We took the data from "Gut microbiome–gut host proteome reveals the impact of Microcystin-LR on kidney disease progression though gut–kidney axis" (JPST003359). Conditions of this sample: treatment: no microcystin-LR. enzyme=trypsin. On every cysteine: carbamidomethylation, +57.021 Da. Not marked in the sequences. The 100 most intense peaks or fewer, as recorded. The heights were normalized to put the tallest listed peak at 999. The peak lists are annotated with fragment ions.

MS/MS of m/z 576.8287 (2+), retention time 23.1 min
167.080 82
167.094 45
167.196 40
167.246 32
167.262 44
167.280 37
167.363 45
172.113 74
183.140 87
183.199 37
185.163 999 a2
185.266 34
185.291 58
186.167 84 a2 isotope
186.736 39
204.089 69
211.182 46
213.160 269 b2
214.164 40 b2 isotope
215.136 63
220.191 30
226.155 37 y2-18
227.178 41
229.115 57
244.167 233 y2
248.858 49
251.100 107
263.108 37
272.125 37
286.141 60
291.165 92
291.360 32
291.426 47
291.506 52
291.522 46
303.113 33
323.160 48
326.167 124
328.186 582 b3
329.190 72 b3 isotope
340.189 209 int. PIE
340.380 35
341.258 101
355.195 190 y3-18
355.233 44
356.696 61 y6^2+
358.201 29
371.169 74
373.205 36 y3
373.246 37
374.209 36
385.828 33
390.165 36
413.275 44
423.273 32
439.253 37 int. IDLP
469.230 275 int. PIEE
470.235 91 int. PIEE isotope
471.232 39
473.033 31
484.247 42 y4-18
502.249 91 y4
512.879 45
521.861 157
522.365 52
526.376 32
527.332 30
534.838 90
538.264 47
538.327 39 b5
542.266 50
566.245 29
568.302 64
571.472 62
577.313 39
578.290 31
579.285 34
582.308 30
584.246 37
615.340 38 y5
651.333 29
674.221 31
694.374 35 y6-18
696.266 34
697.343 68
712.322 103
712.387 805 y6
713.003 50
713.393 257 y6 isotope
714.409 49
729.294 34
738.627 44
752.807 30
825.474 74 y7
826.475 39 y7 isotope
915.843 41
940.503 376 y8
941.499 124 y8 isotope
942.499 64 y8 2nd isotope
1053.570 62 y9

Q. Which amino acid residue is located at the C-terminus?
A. It is lysine (K).

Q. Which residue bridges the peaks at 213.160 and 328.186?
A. A difference of 115.026 is observed; it matches aspartate (D), residue mass 115.027.

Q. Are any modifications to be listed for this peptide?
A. No, nothing to report.

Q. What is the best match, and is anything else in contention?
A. VIDLPIEEPK (0.99)

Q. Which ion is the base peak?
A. Identity of m/z 185.163: a2 - the first 2 residues (VI), charge 1+, minus CO.

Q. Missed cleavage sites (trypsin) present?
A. No missed sites.

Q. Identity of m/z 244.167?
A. The identity of the m/z 244.167 peak is y2: the last 2 residues (PK), charge 1+.

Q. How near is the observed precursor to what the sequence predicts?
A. The calculated m/z is 576.8292, so the error is -0.8 ppm.